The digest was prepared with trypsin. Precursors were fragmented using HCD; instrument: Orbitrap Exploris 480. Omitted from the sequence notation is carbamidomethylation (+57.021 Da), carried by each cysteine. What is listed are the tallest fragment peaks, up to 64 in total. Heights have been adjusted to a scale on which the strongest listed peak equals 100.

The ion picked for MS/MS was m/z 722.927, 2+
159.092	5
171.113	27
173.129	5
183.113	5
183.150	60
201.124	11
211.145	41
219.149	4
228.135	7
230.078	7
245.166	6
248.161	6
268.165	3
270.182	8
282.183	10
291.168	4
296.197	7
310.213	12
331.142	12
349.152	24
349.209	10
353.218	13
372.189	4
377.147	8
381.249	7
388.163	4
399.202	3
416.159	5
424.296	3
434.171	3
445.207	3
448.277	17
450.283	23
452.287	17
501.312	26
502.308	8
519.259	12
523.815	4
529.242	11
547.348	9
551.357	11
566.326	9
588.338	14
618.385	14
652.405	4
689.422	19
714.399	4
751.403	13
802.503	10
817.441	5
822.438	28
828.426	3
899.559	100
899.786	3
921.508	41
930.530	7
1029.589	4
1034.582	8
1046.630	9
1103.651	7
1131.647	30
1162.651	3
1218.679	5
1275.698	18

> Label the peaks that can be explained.
173.129 a2, 183.113 b2-H2O, 201.124 b2, 268.165 internal-PLG, 291.168 y3, 296.197 b3-H2O, 310.213 internal-PIV, 381.249 internal-PIVA, 566.326 y11²⁺, 588.338 y6, 751.403 y7, 822.438 y8, 921.508 y9, 1131.647 y11

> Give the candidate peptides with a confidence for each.
LSIPIVAYSPLGSK
Chance of being right: 0.99

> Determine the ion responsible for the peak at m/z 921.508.
It is y9 at m/z 921.508: the last 9 residues (VAYSPLGSK), charge 1+.